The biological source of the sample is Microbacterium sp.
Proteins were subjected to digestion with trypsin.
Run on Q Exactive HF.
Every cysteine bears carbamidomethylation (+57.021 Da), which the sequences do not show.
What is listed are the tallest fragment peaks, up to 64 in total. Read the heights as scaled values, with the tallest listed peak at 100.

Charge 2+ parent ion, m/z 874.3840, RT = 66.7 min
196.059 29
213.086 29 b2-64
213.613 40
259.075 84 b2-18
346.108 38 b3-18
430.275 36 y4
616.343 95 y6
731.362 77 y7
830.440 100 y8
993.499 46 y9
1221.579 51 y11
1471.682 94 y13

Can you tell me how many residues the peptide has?
15 residues in total.

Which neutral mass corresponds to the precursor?
The value is 1746.753 Da, the product of (m/z − 1.00728) and 2.

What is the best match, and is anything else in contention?
EM[Oxidation]SYNNYVDADAALR [99%]